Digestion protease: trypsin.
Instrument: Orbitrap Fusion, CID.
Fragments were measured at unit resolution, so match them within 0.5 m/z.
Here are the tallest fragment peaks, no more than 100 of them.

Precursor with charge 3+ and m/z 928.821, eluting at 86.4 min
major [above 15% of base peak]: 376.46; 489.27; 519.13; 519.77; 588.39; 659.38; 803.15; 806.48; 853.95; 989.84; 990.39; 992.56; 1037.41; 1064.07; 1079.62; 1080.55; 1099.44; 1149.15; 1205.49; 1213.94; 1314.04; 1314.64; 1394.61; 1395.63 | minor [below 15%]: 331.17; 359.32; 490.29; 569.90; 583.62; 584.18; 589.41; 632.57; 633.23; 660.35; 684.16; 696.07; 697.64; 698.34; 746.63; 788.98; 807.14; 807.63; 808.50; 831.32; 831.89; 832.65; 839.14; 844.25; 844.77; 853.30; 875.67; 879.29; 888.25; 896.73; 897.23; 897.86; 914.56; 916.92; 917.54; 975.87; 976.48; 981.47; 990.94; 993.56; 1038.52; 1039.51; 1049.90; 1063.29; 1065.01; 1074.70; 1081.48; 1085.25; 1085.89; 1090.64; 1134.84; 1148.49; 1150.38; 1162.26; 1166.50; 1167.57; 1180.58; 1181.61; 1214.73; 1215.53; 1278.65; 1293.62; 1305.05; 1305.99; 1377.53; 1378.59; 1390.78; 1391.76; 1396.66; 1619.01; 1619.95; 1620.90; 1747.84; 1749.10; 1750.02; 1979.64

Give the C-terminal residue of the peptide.
K (lysine).

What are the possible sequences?
[TMT6plex]-EMFREDEPMPLTSGEFAVLK[TMT6plex]
Estimated confidence: secure

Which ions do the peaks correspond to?
1099.44 b17(2+), 990.39 b15(2+), 659.38 y4, 519.13 b6(2+), 803.15 b11(2+), 588.39 y3, 1205.49 b19(2+), 806.48 y5, 489.27 y2, 1037.41 b6, 1394.61 b9, 992.56 y7, 1395.63 b9 13C, 1079.62 y8, 1213.94 y19(2+), 993.56 y7 13C, 1180.58 y9, 1390.78 y11, 697.64 b9(2+), 853.30 b12(2+), 660.35 y4 13C, 746.63 b10(2+), 589.41 y3 13C, 696.07 y11(2+), 1063.29 b16(2+), 1747.84 y14, 1148.49 b7-18 or b18(2+), 897.23 b13(2+), 1166.50 b7, 1038.52 b6 13C, 1619.95 y13 13C, 1167.57 b7 13C, 1619.01 y13, 331.17 a1, 917.54 y6-18, 1293.62 y10, 1377.53 b9-17, 1074.70 y17(2+)

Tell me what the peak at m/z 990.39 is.
For m/z 990.39, the assignment is b15(2+): the first 15 residues (EMFREDEPMPLTSGE), charge 2+.